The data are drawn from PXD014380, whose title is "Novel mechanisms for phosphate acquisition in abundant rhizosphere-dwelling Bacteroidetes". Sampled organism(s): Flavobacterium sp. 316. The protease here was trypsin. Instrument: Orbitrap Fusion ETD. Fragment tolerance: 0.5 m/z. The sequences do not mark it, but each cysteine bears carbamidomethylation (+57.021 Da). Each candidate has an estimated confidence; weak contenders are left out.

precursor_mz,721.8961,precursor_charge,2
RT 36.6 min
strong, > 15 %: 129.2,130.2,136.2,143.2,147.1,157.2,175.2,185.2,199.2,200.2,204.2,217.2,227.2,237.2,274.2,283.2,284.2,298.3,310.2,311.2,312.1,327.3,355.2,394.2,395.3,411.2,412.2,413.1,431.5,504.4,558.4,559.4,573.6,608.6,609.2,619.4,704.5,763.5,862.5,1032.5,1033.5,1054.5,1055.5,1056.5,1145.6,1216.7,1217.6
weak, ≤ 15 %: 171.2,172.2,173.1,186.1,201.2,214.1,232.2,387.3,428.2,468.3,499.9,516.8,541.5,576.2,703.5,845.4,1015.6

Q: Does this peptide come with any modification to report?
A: No modifications to list.

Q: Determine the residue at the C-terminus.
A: K, lysine.

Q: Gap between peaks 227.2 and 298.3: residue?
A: The step is 71.1; alanine (A) has residue mass 71.0 and matches it.

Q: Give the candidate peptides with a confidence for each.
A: LIALGIDKDGENGK
Confidence in the match: 99%

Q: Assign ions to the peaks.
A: 129.2 is y1-H2O+; 147.1 is y1+; 199.2 is a2+; 204.2 is y2+; 227.2 is b2+; 298.3 is b3+; 411.2 is b4+; 468.3 is b5+; 504.4 is y5+; 516.8 is y10++; 573.6 is y11++; 619.4 is y6+; 845.4 is y8-NH3+; 862.5 is y8+; 1032.5 is y10+; 1033.5 is y10+ 13C; 1145.6 is y11+; 1216.7 is y12+; 1217.6 is y12+ 13C

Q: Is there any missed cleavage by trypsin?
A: 1, C-terminal to K8.

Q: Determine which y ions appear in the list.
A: y1, y2, y5, y6, y8, y10, y11 and y12.

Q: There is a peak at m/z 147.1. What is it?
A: The peak at m/z 147.1 comes from y1+, that is, the last residue (K), charge 1+.